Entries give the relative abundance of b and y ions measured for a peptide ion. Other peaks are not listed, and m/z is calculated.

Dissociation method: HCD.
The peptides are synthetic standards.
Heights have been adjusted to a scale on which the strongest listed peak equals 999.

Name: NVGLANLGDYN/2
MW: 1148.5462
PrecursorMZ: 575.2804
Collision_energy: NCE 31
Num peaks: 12
133.06 999 y1
136.07 714 immonium Y
214.12 324 b2
271.14 195 b3
296.12 337 y2
384.22 130 b4
455.26 143 b5
569.30 91 b6
581.26 91 y5
682.39 104 b7
739.41 52 b8
854.44 156 b9

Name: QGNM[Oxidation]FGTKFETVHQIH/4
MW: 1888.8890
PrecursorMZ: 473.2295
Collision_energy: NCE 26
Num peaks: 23
156.08 782 y1
186.09 43 b2
267.64 521 y4++
269.16 130 y2
317.18 87 y5++
337.51 43 y8+++
367.70 87 y6++
380.20 217 y9+++
397.22 217 y3
413.89 174 y10+++
432.22 130 y7++
432.89 999 y11+++
481.92 999 y12+++
505.76 434 y8++
530.93 348 y13+++
534.28 478 y4
568.94 217 y14+++
569.80 130 y9++
587.95 348 y15+++
633.35 43 y5
648.84 217 y11++
722.37 130 y12++
734.39 43 y6

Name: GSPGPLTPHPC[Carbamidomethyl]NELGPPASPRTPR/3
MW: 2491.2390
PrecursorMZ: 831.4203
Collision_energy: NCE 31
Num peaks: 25
145.06 20 b2
175.12 40 y1
242.11 20 b3
272.17 30 y2
299.14 40 b4
313.69 30 y5++
373.22 20 y3
489.78 50 y9++
518.29 50 y10++
574.83 60 y11++
610.32 20 b7
696.37 20 y13++
776.39 40 y14++
806.38 20 b16++
824.91 529 y15++
844.43 20 b9
881.50 20 y8
893.44 110 y16++
941.97 999 y17++
978.55 20 y9
992.49 230 y18++
1049.04 60 y19++
1097.56 170 y20++
1126.07 180 y21++
1174.60 50 y22++

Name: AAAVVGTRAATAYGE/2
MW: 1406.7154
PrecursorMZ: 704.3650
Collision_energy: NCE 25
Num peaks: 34
143.08 150 b2
148.06 230 y1
205.08 669 y2
214.12 729 b3
313.19 999 b4
368.15 819 y3
399.24 30 b9++
412.26 320 b5
434.75 60 b10++
439.18 170 y4
469.28 50 b6
485.28 220 b11++
520.80 110 b12++
540.23 180 y5
548.28 30 y11++
570.32 20 b7
597.81 20 y12++
602.33 40 b13++
611.27 30 y6
630.84 40 b14++
682.30 20 y7
726.43 100 b8
797.46 80 b9
838.41 50 y8
868.50 330 b10
939.45 90 y9
969.55 220 b11
996.47 599 y10
1040.58 669 b12
1095.54 529 y11
1194.61 70 y12
1203.65 210 b13
1260.67 50 b14
1265.65 30 y13

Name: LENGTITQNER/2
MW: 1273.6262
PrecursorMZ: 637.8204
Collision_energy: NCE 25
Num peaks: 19
175.12 60 y1
243.13 509 b2
304.16 30 y2
357.18 160 b3
380.70 10 y6++
414.20 70 b4
418.20 140 y3
515.25 90 b5
516.76 270 y9++
546.26 190 y4
581.28 110 y10++
647.31 999 y5
729.38 20 b7
760.39 569 y6
857.44 10 b8
861.44 200 y7
918.46 400 y8
1032.51 809 y9
1161.55 70 y10

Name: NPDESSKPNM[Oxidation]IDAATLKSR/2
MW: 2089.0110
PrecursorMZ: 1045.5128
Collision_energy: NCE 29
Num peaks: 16
212.10 83 b2
262.15 166 y2
390.25 83 y3
456.17 333 b4
543.20 166 b5
630.24 166 b6
730.90 83 y13++
746.45 583 y7
758.33 500 b7
817.93 166 y15++
861.48 83 y8
882.45 416 y16++
939.96 416 y17++
988.49 250 y18++
1332.69 999 y12
1344.57 83 b12

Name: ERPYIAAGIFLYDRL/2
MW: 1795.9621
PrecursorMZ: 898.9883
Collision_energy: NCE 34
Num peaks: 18
286.15 807 b2
288.20 909 y2
730.39 51 b6
826.45 269 y6
833.44 282 b14++
834.47 692 y14++
858.45 218 b8
939.53 64 y7
971.53 205 b9
996.55 192 y8
1067.59 230 y9
1118.60 256 b10
1138.63 423 y10
1231.68 154 b11
1251.71 179 y11
1414.77 90 y12
1509.77 410 b13
1511.83 999 y13

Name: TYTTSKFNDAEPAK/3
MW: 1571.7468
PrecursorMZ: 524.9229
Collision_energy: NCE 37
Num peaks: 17
147.11 350 y1
218.15 180 y2
258.14 20 y5++
265.12 220 b2
315.20 999 y3
366.17 20 b3
444.25 50 y4
510.26 130 y9++
515.28 170 y5
553.78 110 y10++
604.30 70 y11++
630.31 80 y6
654.83 100 y12++
744.35 160 y7
891.42 350 y8
1019.52 50 y9
1106.55 90 y10

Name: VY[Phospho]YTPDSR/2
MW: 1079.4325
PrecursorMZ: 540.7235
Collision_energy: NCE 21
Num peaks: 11
175.12 20 y1
262.15 909 y2
343.11 999 b2
377.18 30 y3
474.23 839 y4
506.17 360 b3
575.28 370 y5
607.22 669 b4
738.34 969 y6
819.30 330 b6
981.37 270 y7

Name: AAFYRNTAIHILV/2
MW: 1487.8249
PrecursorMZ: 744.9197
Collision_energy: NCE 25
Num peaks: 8
231.17 10 y2
481.31 90 y4
573.30 999 b10++
629.84 839 b11++
686.38 470 b12++
895.44 20 b8
1008.53 150 b9
1145.59 30 b10

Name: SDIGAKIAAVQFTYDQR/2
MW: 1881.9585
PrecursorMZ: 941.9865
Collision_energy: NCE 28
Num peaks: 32
175.12 150 y1
203.07 30 b2
303.18 999 y2
316.15 50 b3
373.17 200 b4
418.20 70 y3
444.21 509 b5
572.30 200 b6
581.27 100 y4
682.32 130 y5
685.39 579 b7
720.39 260 y12++
755.90 90 y13++
756.43 270 b8
784.41 180 y14++
827.46 150 b9
829.38 220 y6
840.96 689 y15++
926.53 150 b10
957.44 400 y7
1054.59 60 b11
1056.51 360 y8
1127.55 500 y9
1198.59 989 y10
1201.66 30 b12
1302.71 10 b13
1311.67 589 y11
1439.76 140 y12
1510.80 20 y13
1567.82 40 y14
1580.80 130 b15
1708.85 10 b16

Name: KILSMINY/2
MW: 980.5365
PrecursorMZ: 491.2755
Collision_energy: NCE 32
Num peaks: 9
182.08 809 y1
242.19 50 b2
296.12 410 y2
355.27 220 b3
409.21 30 y3
442.30 200 b4
573.34 999 b5
686.43 360 b6
800.47 180 b7